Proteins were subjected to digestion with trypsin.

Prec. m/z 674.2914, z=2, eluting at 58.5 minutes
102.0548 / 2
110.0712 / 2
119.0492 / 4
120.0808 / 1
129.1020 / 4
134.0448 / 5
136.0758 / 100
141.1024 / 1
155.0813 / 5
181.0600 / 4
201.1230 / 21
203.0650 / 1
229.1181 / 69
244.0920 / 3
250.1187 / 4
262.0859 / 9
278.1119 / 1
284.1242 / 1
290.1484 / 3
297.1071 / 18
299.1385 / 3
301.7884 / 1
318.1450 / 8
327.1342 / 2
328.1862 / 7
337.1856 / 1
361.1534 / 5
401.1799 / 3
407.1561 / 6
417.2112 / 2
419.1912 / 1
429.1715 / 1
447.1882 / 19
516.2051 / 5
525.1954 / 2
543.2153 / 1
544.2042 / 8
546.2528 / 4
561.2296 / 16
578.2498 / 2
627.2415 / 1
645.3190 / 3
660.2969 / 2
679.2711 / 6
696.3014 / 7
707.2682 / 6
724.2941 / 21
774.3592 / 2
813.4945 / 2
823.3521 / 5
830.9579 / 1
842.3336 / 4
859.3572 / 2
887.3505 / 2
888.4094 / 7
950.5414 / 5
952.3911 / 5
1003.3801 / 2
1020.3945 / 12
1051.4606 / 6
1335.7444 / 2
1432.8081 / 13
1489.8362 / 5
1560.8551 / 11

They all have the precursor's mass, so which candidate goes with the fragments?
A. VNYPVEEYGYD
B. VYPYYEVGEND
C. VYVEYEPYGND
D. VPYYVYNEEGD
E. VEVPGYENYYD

The answer is E. Matching the b and y ions to the spectrum gives 3 for A, 1 for B, 1 for C, 1 for D and 9 for E.

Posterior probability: 99%
Peaks accounted for: 134.04 is y1, 297.11 is y2, 1020.39 is y8, 229.12 is b2, 328.19 is b3, 645.32 is b6, 774.36 is b7, 888.41 is b8, 1051.46 is b9, 201.12 is a2, 155.08 is PG internal, 244.09 is EN internal, 250.12 is NY-CO internal, 278.11 is NY internal, 299.14 is YY-CO internal, 318.15 is PGY internal, 327.13 is YY internal, 407.16 is YEN internal, 417.21 is VPGY internal, 447.19 is PGYE internal, 561.23 is PGYEN internal, 724.29 is PGYENY internal, 102.05 is E immonium, 136.08 is Y immonium